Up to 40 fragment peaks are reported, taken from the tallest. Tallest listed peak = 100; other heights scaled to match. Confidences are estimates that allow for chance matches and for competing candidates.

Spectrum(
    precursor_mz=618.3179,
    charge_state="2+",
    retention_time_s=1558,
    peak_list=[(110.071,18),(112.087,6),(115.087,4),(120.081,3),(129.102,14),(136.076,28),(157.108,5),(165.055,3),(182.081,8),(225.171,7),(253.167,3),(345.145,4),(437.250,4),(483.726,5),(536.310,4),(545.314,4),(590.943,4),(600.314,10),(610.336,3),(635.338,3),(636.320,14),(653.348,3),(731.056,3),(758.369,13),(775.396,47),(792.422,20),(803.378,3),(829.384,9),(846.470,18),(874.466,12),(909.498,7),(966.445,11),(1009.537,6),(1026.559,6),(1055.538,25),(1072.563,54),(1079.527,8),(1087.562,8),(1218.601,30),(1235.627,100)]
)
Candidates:
#1 RLHNDRVYY | 99%
Mods: none
Molecular formula: C55H82N18O15
Calculated monoisotopic mass: 1234.6207 Da
Precursor error: +0.4 ppm
Share of listed intensity explained: 56%
Bonds covered: 7 of 8
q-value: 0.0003
Species: Homo sapiens
Precursor neutral mass: 1234.621 Da
Stretches of unproven order: N4-D5
Peak labels:
  182.08 y_1
  345.15 y_2
  600.31 y_4
  829.38 y_6
  966.45 y_7
  483.73 y_7++
  1079.53 y_8
  636.32 b_5
  792.42 b_6
  253.17 b_2-NH3
  775.40 b_6-NH3
  874.47 b_7-NH3
  1235.63 precursor
  110.07 Imm-H
  112.09 Imm-R-NH3
  136.08 Imm-Y

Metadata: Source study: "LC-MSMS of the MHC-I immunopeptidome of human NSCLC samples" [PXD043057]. Sample species: Homo sapiens. Recorded for this sample: material: lung tumor tissue; clinical group: non-small cell lung carcinoma; extract: MHC class I immunoprecipitation (W6/32), eluted peptides. The peptides were measured without protease digestion. The peptides were measured on orbitrap.